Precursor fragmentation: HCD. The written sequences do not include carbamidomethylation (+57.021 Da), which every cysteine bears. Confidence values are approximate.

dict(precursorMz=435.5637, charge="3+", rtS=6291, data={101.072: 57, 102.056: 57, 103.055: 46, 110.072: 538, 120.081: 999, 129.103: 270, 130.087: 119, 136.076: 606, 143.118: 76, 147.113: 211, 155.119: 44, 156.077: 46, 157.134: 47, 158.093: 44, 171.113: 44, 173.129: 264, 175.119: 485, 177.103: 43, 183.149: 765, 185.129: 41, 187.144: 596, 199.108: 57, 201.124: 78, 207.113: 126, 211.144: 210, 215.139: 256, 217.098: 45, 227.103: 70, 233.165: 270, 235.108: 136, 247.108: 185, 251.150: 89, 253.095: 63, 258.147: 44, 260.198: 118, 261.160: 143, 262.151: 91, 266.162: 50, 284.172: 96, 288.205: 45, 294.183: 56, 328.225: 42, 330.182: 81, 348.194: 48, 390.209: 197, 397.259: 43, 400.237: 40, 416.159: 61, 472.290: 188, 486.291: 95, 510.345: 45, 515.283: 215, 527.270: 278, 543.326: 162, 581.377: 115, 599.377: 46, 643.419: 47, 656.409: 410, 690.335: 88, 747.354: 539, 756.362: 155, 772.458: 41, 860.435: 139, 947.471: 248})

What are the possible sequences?
PLFSLGYHQSR
Assignment confidence: confident
Other contenders: none found

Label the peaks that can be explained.
101.072 is Q immonium, 110.072 is H immonium, 120.081 is F immonium, 136.076 is Y immonium, 143.118 is internal LG-28, 158.093 is y1-17, 171.113 is internal LG, 173.129 is internal SL-28, 175.119 is y1, 183.149 is a2, 201.124 is internal SL, 207.113 is internal FS-28, 211.144 is b2, 217.098 is internal FS-18, 233.165 is internal LF-28, 235.108 is internal FS, 258.147 is internal SLG, 261.160 is internal LF, 262.151 is y2, 330.182 is internal LFS-18, 348.194 is internal LFS, 390.209 is y3, 527.270 is y4, 690.335 is y5, 747.354 is y6, 860.435 is y7, 947.471 is y8

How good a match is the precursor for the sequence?
Taking 435.5630 as the calculated m/z, the error equals +1.5 ppm.

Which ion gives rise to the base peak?
The annotation at m/z 120.081 is F immonium, which stands for the immonium ion of phenylalanine.

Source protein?
Neutral alpha-glucosidase AB (GANAB, Q14697), residues 390 to 400.